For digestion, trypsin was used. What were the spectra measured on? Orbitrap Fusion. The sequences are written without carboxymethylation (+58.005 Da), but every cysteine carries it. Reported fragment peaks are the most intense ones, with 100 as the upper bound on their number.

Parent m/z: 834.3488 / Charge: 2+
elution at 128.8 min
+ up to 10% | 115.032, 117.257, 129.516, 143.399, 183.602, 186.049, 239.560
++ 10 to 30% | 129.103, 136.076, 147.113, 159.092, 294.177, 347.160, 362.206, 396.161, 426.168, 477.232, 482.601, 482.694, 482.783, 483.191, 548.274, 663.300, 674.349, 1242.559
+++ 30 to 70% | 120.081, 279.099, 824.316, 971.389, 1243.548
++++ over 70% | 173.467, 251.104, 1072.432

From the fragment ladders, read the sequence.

The precursor, m/z 834.3488 with charge state 2+, has neutral mass 1666.683 Da.

In the y series, reading runs from the C-terminus and begins at water plus a proton (19.018):
y1 147.113: +128.095 = K
y3 362.206: +215.093 = a mass that would fit N + T, or Q + S
y4 477.232: +115.026 = D
y5 548.274: +71.042 = A
y6 663.300: +115.026 = D
y7 824.316: +161.016 = C(+58.01)
y8 971.389: +147.073 = F
y9 1072.432: +101.043 = T
The last y ion falls 595.26 short of MH+, which corresponds to residues left unassigned

b series, reading in from the N-terminus, initial value a proton (1.007):
b2 279.099: +278.092 = a mass that would fit D + Y, or F + M, or M + M(+15.99)
b3 426.168: +147.069 = F
b4 483.191: +57.023 = G

From b 483.191, y 1072.432 and the neutral mass: 113.07 = L/I

Combined: [gap 278.092]FGLTFCDAD[gap 215.093]K. These steps give only the mass of each gap. L = Leu or Ile.

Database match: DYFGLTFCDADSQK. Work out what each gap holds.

- DY: calculated 278.090, observed 278.092
- SQ: calculated 215.091, observed 215.093
The whole peptide comes to 1666.682 Da, against 1666.683 measured.

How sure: 0.99
Interpreted peaks: F immonium 120.081; y1-H2O+ 129.103; Y immonium 136.076; y1+ 147.113; a2+ 251.104; b2+ 279.099; y3+ 362.206; b3+ 426.168; y4+ 477.232; b4+ 483.191; y5+ 548.274; y6+ 663.300; y7+ 824.316; y8+ 971.389; y9+ 1072.432; y11+ 1242.559